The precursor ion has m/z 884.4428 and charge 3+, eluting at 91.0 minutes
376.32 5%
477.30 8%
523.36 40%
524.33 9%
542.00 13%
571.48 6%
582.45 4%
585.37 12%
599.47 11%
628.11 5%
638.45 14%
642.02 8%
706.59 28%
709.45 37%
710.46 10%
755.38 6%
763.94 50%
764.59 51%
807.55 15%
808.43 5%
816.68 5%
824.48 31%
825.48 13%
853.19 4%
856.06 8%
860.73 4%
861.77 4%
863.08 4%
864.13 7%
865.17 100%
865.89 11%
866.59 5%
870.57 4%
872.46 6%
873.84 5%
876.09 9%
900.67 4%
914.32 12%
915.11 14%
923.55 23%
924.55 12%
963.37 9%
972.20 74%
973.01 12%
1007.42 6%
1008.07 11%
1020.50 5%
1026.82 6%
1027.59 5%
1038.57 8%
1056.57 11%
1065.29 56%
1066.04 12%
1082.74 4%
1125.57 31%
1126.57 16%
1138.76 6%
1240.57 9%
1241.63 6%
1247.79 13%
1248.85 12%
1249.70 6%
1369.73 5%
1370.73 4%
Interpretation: (tmt)-RNVPQEESLEDSDVDADFK(tmt)
Assignment confidence: 99%
Calculated mass: 2650.3128 Da
Matched intensity: 72%
Organism: Homo sapiens
Fragment assignments: 376.32: y1; 523.36: y2; 638.45: y3; 709.45: y4; 923.55: y6; 1038.57: y7; 1125.57: y8; 1240.57: y9; 1369.73: y10; 599.47: b3; 477.30: b6++; 1082.74: b7; 542.00: b7++; 585.37: b8++; 642.02: b9++; 706.59: b10++; 763.94: b11++; 865.17: b13++; 972.20: b15++; 1007.42: b16++; 1065.29: b17++; 1138.76: b18++; 1020.50: y7-H2O; 582.45: b3-NH3; 856.06: b13-H2O++; 571.48: a3; 807.55: b12++ or b5-NH3; 824.48: y5 or b5; 914.32: y14++ or b14++; 524.33: y2 13C; 710.46: y4 13C; 924.55: y6 13C; 1126.57: y8 13C; 1241.63: y9 13C; 1370.73: y10 13C

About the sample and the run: This one is from Homo sapiens. Cleavage enzyme: trypsin. The measurements used Orbitrap Fusion Lumos as the mass spectrometer and CID for fragmentation. Fragments were measured at unit resolution, so match them within 0.5 m/z.